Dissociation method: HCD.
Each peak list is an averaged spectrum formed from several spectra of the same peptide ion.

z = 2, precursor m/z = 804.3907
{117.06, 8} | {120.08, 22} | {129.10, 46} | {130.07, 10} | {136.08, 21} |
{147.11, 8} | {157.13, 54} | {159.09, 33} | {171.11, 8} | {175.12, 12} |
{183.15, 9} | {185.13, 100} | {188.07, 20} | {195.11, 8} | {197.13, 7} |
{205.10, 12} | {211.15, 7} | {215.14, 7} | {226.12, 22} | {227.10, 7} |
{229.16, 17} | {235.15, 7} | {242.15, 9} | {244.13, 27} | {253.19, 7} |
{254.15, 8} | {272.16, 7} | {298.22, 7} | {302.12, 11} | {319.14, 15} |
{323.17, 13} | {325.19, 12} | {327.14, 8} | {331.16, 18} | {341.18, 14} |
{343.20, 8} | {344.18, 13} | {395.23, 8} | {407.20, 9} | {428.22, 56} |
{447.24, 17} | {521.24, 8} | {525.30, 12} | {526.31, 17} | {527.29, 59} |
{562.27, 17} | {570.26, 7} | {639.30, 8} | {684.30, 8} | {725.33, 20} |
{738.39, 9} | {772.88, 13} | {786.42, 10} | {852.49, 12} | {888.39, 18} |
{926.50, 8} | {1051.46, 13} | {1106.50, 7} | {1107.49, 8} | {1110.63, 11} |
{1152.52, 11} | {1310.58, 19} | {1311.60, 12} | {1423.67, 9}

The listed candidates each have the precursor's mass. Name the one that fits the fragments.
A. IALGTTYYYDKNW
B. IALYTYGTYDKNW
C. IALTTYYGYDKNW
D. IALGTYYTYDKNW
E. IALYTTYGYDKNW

A, i.e. IALGTTYYYDKNW.

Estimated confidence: 99%
Interpreted peaks: 185.13 -> b2 | 157.13 -> a2 | 159.09 -> imm(W) | 136.08 -> imm(Y) | 725.33 -> y5 | 1310.58 -> y10 | 888.39 -> y6 | 447.24 -> y3 | 562.27 -> y4 | 319.14 -> y2 | 1051.46 -> y7 | 205.10 -> y1 | 1311.60 -> y10 isotope | 1152.52 -> y8 | 302.12 -> y2-NH3 | 407.20 -> int(YDK) | 242.15 -> int(ALG) | 1423.67 -> y11 | 343.20 -> int(ALGT) | 521.24 -> int(YDKN) | 254.15 -> int(LGT-H2O) | 298.22 -> b3 | 570.26 -> int(YYDK) | 272.16 -> int(LGT)